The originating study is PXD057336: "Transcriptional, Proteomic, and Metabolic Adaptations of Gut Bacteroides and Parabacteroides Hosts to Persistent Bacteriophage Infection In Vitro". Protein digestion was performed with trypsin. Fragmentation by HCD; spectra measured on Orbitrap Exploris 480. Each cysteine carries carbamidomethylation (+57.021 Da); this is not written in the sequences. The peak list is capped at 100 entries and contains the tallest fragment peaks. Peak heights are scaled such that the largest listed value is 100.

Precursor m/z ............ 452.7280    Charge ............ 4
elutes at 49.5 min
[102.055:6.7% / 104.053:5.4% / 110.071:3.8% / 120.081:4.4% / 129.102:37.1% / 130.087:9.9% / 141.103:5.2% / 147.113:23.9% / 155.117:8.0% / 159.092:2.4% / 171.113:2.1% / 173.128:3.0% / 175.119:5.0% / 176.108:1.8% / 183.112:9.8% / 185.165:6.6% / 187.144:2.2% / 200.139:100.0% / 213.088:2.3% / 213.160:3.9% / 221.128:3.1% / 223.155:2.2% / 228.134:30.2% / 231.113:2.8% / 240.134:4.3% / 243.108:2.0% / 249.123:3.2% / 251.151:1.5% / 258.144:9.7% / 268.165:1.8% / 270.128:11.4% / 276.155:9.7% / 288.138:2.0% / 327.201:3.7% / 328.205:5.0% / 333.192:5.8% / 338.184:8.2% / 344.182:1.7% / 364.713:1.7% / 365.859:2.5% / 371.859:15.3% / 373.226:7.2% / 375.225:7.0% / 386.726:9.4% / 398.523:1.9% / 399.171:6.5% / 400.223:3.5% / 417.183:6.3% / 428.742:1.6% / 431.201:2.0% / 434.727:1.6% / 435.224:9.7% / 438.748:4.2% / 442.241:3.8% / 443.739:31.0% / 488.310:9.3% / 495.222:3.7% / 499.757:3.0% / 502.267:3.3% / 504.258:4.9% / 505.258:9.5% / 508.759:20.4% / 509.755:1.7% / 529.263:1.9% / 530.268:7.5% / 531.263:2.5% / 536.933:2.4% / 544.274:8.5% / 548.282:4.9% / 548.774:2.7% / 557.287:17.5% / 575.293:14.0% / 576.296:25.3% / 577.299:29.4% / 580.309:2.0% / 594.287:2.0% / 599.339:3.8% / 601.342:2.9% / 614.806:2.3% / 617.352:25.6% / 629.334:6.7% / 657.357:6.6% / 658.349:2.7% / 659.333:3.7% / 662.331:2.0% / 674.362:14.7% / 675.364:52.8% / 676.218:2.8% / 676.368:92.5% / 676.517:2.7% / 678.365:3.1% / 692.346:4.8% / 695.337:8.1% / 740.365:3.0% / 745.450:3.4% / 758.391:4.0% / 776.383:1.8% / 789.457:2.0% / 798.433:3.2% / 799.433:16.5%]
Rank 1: TVHIEDPDEAAREAVR (strong)
Modifications: none; Monoisotopic mass: 1806.8860 Da; Precursor mass error: -1.7 ppm; Bonds covered: 6 of 15; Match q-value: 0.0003; Neutral mass: 1806.883 Da
What each peak is: imm E = 102.06, imm H = 110.07, a(2) = 173.13, y(1) = 175.12, b(2)-H2O = 183.11, b(3) = 338.18, y(10) 3+ = 371.86, y(7) 2+ = 386.73, y(8)-H2O 2+ = 442.24, y(9)-H2O 2+ = 499.76, y(9) 2+ = 508.76, y(10)-H2O 2+ = 548.28, y(10)-NH3 2+ = 548.77, y(10) 2+ = 557.29, b(5) = 580.31, y(11) 2+ = 614.81, b(6) = 695.34
Probable co-eluting peptide: NIVAGNWK (2+, m/z 451.25): y(1) = 147.11, b(2) = 228.13, b(3) = 327.20, y(2) = 333.19, y(4) = 504.26, y(5) = 575.29, y(6) = 674.36